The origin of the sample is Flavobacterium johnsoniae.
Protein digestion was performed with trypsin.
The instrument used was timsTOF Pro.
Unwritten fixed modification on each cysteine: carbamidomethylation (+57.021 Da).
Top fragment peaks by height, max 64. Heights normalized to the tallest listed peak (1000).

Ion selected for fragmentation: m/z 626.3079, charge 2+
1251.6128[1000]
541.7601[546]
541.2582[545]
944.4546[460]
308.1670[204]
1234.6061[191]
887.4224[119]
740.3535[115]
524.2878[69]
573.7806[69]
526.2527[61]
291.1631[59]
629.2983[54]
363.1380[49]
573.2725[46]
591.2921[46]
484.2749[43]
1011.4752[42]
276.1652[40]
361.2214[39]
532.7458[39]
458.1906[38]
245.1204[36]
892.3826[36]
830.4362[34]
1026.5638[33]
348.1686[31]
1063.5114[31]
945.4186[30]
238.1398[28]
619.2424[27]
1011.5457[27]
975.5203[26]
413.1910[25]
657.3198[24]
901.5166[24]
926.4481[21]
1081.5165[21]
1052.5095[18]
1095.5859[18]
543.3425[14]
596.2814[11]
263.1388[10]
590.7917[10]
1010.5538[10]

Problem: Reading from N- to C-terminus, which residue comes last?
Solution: R (arginine).

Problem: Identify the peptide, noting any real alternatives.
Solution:
#1 AVHGFDTYVSR, 99%

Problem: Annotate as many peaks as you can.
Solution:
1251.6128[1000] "precursor"
541.7601[546] "y9^2 M+1"
541.2582[545] "y9^2"
944.4546[460] "y8"
308.1670[204] "b3"
1234.6061[191] "unknown"
887.4224[119] "y7"
740.3535[115] "y6"
524.2878[69] "y4"
573.7806[69] "unknown"
526.2527[61] "unknown"
291.1631[59] "unknown"
629.2983[54] "unknown"
363.1380[49] "unknown"
573.2725[46] "unknown"
591.2921[46] "unknown"
484.2749[43] "unknown"
1011.4752[42] "unknown"
276.1652[40] "unknown"
361.2214[39] "y3"
532.7458[39] "y9-NH3^2"
458.1906[38] "unknown"
245.1204[36] "y2-NH3"
892.3826[36] "unknown"
830.4362[34] "unknown"
1026.5638[33] "unknown"
348.1686[31] "unknown"
1063.5114[31] "y9-H2O"
945.4186[30] "unknown"
238.1398[28] "unknown"
619.2424[27] "unknown"
1011.5457[27] "unknown"
975.5203[26] "unknown"
413.1910[25] "unknown"
657.3198[24] "unknown"
901.5166[24] "unknown"
926.4481[21] "y8-H2O"
1081.5165[21] "y9"
1052.5095[18] "unknown"
1095.5859[18] "unknown"
543.3425[14] "unknown"
596.2814[11] "unknown"
263.1388[10] "unknown"
590.7917[10] "y10^2"
1010.5538[10] "unknown"

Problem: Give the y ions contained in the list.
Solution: y3, y4, y6, y7, y8, y9 and y10.

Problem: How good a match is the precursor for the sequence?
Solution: Calculated m/z: 626.3095; error: -2.5 ppm.